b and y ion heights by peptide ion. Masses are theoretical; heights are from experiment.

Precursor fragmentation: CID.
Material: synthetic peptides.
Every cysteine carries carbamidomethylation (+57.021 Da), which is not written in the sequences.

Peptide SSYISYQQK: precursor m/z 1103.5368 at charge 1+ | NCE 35
338.135 5 b3
403.230 17 y3
451.219 8 b4
538.251 7 b5
566.293 43 y4
653.325 100 y5
701.314 11 b6
766.409 40 y6
829.373 15 b7
929.473 38 y7
957.431 18 b8
1016.505 4 y8

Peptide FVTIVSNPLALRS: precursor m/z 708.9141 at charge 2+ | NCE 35
247.144 6 b2
262.151 9 y2
328.708 1 y6^2
348.192 9 b3
375.235 13 y3
429.246 3 y8^2
446.272 15 y4
461.276 11 b4
478.780 2 y9^2
535.322 2 y10^2
559.356 2 y5
560.344 18 b5
585.846 13 y11^2
635.380 1 y12^2
647.376 21 b6
656.393 100 b12^2
656.409 100 y6
761.419 10 b7
770.452 37 y7
857.484 87 y8
858.472 28 b8
956.552 63 y9
971.556 6 b9
1042.593 7 b10
1069.636 13 y10
1155.677 8 b11
1170.684 23 y11
1269.753 1 y12
1311.778 1 b12

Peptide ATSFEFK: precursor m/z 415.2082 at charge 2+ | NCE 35
147.113 1 y1
173.092 28 b2
260.124 1 b3
294.181 10 y2
329.166 2 y5^2
379.690 2 y6^2
423.224 2 y3
536.235 4 b5
570.292 7 y4
657.324 100 y5
683.304 1 b6
758.372 3 y6

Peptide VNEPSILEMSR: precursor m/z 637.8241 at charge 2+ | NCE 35
214.119 9 b2
262.151 4 y2
318.163 1 y5^2
343.161 24 b3
393.191 15 y3
418.221 1 y7^2
440.214 1 b4
466.747 10 y8^2
522.234 20 y4
527.246 1 b5
531.268 10 y9^2
588.290 4 y10^2
635.318 1 y5
640.330 1 b6
748.402 4 y6
753.414 6 b7
835.434 7 y7
882.457 4 b8
932.487 100 y8
1013.497 3 b9
1061.530 22 y9
1100.529 1 b10
1175.573 1 y10